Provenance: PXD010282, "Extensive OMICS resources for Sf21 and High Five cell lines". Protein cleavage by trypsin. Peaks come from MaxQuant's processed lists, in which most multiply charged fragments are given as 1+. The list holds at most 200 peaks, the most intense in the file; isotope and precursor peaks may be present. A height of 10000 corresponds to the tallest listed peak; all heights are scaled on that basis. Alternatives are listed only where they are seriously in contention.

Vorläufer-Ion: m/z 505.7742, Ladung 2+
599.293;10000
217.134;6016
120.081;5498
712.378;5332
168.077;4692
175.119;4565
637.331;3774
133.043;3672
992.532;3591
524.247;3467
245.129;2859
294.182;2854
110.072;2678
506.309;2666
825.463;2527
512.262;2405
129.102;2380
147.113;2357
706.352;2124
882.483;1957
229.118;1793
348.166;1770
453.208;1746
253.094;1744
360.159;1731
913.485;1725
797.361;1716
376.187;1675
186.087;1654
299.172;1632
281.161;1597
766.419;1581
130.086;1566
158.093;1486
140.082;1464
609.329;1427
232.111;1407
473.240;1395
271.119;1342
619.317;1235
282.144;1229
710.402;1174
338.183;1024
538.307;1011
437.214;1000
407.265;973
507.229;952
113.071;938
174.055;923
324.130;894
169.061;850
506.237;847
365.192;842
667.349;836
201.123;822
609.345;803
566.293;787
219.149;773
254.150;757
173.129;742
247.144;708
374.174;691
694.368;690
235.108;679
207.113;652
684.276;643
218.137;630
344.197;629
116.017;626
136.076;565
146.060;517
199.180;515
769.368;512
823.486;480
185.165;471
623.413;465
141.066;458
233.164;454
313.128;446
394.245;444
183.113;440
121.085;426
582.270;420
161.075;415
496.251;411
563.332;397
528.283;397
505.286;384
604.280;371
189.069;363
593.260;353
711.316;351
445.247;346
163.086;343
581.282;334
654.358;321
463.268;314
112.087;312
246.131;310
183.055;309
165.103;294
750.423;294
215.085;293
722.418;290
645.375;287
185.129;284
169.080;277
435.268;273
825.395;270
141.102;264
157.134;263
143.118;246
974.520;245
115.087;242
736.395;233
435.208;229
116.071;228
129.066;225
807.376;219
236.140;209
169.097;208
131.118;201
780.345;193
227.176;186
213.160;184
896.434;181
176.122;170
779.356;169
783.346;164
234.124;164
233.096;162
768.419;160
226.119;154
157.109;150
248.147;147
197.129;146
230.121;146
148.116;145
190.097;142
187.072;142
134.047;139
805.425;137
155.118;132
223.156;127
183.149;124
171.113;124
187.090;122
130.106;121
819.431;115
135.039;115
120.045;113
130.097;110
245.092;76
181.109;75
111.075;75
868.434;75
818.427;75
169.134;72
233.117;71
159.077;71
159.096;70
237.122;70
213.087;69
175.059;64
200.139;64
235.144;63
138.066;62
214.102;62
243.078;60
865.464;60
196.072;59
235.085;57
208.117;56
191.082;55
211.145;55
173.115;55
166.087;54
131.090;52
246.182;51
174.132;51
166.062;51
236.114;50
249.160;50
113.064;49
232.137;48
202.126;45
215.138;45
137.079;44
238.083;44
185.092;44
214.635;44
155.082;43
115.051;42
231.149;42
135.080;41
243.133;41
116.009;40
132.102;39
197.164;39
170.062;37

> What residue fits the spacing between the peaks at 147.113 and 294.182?
The gap comes to 147.069. The residue that fits is phenylalanine (F), residue mass 147.068.

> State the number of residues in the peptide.
Number of residues: 8.

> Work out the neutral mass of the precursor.
It is 1009.534 Da, since (m/z − 1.00728) × 2 gives that value.

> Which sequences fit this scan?
PFVEMLFK (prob. 99%)

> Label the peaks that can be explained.
Imm-F = 120.08, Imm-F 13C = 121.09, y1-H2O = 129.10, y1-NH3 = 130.09, y1-H2O 13C = 130.11, y1-NH3 13C = 131.09, y1 = 147.11, y1 13C = 148.12, a2 = 217.13, a2 13C = 218.14, b2 = 245.13, b2 13C = 246.13, y2 = 294.18, b3 = 344.20, internal VEM = 360.16, internal EML = 374.17, internal FVE = 376.19, y3 = 407.27, a4 = 445.25, b4 = 473.24, internal FVEM = 507.23, y4 = 538.31, b5 = 604.28, y5 = 667.35, y6 = 766.42, y7 = 913.49

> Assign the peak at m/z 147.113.
The m/z 147.113 peak is y1, meaning the last residue (K), charge 1+.